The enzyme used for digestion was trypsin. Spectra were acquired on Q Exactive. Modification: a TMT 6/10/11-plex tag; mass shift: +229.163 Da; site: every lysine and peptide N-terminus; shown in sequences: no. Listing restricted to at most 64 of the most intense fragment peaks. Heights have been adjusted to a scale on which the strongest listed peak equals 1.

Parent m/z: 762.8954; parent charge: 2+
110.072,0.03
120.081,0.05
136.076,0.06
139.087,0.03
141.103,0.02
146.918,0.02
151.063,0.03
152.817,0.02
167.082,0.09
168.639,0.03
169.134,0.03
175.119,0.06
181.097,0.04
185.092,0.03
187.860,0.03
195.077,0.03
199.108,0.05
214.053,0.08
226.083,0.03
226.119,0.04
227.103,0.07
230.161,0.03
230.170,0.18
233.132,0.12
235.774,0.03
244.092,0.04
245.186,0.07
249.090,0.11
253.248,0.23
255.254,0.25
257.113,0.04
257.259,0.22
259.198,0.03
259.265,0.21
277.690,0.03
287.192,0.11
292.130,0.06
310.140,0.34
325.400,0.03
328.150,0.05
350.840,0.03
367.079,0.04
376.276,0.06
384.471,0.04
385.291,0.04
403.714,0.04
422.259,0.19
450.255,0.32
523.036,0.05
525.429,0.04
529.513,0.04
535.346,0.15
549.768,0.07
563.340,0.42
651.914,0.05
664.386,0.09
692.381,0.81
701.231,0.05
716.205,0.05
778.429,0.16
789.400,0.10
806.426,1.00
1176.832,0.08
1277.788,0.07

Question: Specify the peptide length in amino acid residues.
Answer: Its length is 11 residues.

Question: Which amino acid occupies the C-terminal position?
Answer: L/I, leucine or isoleucine.

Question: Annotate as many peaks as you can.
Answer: 136.08: imm Y | 199.11: internal-PE-CO | 226.08: internal-EN-H2O | 227.10: internal-PE | 230.17: cleaved tag | 244.09: internal-EN | 245.19: y_2 | 249.09: internal-TM[Oxidation] | 259.20: a_1 | 287.19: b_1 | 310.14: internal-PET-H2O | 328.15: internal-PET | 422.26: a_2 | 450.26: b_2 | 535.35: a_3 | 563.34: b_3 | 664.39: a_4 | 692.38: b_4 | 778.43: a_5 | 789.40: b_5-NH3 | 806.43: b_5

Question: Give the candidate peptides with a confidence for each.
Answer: GYIENPETM[Oxidation]LL - very likely, 90% or GYIENP[Oxidation]ETMLL - long shot, 10%
Localization is not certain.

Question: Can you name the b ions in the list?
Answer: b1, b2, b3, b4 and b5.

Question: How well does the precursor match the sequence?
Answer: Against the calculated m/z of 762.8945, the error is +1.2 ppm.